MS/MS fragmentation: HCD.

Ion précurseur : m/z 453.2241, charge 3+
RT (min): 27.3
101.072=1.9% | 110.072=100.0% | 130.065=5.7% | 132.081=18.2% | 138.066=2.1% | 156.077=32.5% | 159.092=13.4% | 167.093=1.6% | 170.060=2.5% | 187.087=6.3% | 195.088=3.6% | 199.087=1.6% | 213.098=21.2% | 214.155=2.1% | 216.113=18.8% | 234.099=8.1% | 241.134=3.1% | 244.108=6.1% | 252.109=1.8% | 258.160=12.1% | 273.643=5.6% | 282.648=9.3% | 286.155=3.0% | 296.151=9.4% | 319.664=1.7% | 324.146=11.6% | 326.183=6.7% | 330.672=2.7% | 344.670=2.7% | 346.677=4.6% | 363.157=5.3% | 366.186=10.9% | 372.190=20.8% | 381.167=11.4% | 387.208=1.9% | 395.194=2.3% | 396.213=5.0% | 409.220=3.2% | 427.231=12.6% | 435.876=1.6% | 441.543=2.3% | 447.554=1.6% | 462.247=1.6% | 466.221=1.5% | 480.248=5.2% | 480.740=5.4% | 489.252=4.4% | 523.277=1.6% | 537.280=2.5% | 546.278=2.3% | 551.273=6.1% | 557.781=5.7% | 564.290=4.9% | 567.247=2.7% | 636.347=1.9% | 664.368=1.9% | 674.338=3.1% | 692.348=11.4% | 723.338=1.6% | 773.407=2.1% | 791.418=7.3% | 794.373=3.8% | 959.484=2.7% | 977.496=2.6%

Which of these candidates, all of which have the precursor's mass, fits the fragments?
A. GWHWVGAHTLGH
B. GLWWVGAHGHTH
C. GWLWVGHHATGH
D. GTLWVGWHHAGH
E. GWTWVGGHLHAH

Option A.

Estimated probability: 0.99
Marked peaks: 110.072 is imm H; 138.066 is y1-H2O; 156.077 is y1; 159.092 is imm W; 195.088 is y2-H2O; 213.098 is y2; 216.113 is a2; 244.108 is b2; 258.160 is internal WV-CO; 273.643 is y5-H2O^2; 282.648 is y5^2; 286.155 is internal WV; 296.151 is internal WH-CO; 324.146 is internal WH; 326.183 is y3; 346.677 is y7^2; 363.157 is b3-H2O; 372.190 is y10^3; 381.167 is b3; 387.208 is y8-H2O^2; 396.213 is y8^2; 409.220 is y4-H2O; 427.231 is y4; 466.221 is b8^2; 480.248 is y9-H2O^2; 489.252 is y9^2; 546.278 is y5-H2O; 557.781 is y10^2; 564.290 is y5; 567.247 is b4; 674.338 is y7-H2O; 692.348 is y7; 723.338 is b6; 773.407 is y8-H2O; 791.418 is y8; 794.373 is b7; 959.484 is y9-H2O; 977.496 is y9